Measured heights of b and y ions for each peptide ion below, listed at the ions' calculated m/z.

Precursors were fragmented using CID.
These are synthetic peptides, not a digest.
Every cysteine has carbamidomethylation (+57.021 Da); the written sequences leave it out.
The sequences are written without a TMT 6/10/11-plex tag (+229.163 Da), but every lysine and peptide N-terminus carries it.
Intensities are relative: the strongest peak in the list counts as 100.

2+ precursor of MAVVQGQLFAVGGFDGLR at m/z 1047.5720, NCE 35
{345.22, 54} <y3>;{361.21, 33} <b1>;{432.25, 61} <b2>;{460.25, 4} <y4>;{519.77, 1} <y10 2+>;{531.32, 88} <b3>;{607.32, 3} <y5>;{630.38, 65} <b4>;{664.34, 10} <y6>;{721.36, 71} <y7>
{732.88, 2} <y14 2+>;{758.44, 58} <b5>;{782.42, 2} <y15 2+>;{815.46, 21} <b6>;{820.43, 36} <y8>;{831.95, 10} <y16 2+>;{867.47, 4} <y17 2+>;{891.47, 42} <y9>;{943.52, 59} <b7>;{1038.54, 40} <y10>
{1056.61, 33} <b8>;{1151.62, 34} <y11>;{1203.68, 49} <b9>;{1274.71, 52} <b10>;{1279.68, 13} <y12>;{1336.70, 100} <y13>;{1373.78, 54} <b11>;{1430.80, 11} <b12>;{1464.76, 58} <y14>;{1487.82, 4} <b13>
{1563.83, 69} <y15>;{1634.89, 4} <b14>;{1662.90, 25} <y16>;{1733.93, 28} <y17>;{1749.92, 52} <b15>;{1806.94, 1} <b16>;{1920.03, 9} <b17>

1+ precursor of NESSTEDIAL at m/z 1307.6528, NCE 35
{473.26, 5} <b2>;{560.29, 4} <b3>;{647.32, 3} <b4>;{748.37, 5} <b5>;{877.41, 13} <b6>;{992.44, 100} <b7>;{1105.52, 59} <b8>;{1176.56, 51} <b9>

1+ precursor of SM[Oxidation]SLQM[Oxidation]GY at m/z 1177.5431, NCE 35
{464.24, 12} <b2>;{514.20, 2} <y4>;{551.27, 13} <b3>;{627.28, 1} <y5>;{664.35, 51} <b4>;{714.31, 2} <y6>;{792.41, 100} <b5>;{861.35, 7} <y7>;{939.45, 60} <b6>;{996.47, 40} <b7>

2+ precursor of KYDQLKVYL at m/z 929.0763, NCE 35
{553.83, 2} <b5 2+>;{587.43, 15} <b1>;{732.46, 98} <b6 2+>;{750.49, 5} <b2>;{751.49, 12} <y4>;{782.00, 100} <b7 2+>;{863.53, 85} <b8 2+>;{864.58, 14} <y5>;{865.52, 83} <b3>;{992.63, 47} <y6>
{993.58, 22} <b4>;{1106.66, 8} <b5>;{1107.66, 9} <y7>;{1270.72, 13} <y8>

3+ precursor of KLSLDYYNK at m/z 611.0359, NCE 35
{294.22, 3} <b1 2+>;{350.76, 3} <b2 2+>;{376.28, 4} <y1>;{394.28, 8} <b3 2+>;{450.82, 4} <b4 2+>;{490.32, 11} <y2>;{508.33, 100} <b5 2+>;{587.43, 1} <b1>;{589.86, 10} <b6 2+>;{653.38, 10} <y3>
{671.39, 9} <b7 2+>;{728.42, 8} <b8 2+>;{816.45, 28} <y4>;{900.63, 1} <b4>;{931.47, 5} <y5>;{1015.66, 3} <b5>;{1044.56, 1} <y6>;{1131.59, 1} <y7>